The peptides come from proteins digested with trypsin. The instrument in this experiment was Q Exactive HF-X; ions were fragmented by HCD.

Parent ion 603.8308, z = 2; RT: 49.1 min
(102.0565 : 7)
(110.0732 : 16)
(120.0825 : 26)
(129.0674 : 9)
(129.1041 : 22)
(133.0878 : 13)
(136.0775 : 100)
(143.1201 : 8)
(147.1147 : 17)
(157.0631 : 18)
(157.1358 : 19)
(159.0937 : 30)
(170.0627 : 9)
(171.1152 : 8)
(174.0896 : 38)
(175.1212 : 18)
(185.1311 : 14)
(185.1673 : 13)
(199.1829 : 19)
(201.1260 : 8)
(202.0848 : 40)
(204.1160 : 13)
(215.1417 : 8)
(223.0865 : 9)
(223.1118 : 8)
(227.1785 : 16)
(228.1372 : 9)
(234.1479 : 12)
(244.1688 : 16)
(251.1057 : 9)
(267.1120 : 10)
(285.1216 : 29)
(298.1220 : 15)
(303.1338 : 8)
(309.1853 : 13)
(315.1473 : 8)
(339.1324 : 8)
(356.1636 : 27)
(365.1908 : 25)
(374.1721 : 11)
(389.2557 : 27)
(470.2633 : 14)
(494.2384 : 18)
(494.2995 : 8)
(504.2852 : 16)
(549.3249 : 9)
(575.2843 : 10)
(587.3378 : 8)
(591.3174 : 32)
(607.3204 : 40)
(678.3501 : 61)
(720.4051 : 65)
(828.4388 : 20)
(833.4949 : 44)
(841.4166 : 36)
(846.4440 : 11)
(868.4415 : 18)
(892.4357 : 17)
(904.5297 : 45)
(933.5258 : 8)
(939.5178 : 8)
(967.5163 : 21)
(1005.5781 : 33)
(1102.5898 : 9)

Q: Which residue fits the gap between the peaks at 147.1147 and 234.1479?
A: The interval measures 87.0332 and matches serine (S), residue mass 87.0320.

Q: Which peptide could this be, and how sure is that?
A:
  NSTAIILEMSK	very high

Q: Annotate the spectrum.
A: y1 = 147.1147, y2 = 234.1479, y3 = 365.1908, y4 = 494.2384, y5 = 607.3204, y6 = 720.4051, y7 = 833.4949, y8 = 904.5297, y9 = 1005.5781, b2 = 202.0848, b3 = 303.1338, b4 = 374.1721, y1-H2O = 129.1041, b3-H2O = 285.1216, b4-H2O = 356.1636, a2 = 174.0896, imm E = 102.0565
Probably co-isolated: LANIHFDGVYSSDLTR, charge 3, m/z 603.31; its peaks: y1 = 175.1212, b2 = 185.1311, y3 = 389.2557, y4 = 504.2852, b5 = 549.3249, y5 = 591.3174, y6 = 678.3501, y7 = 841.4166, b8 = 868.4415, b9 = 967.5163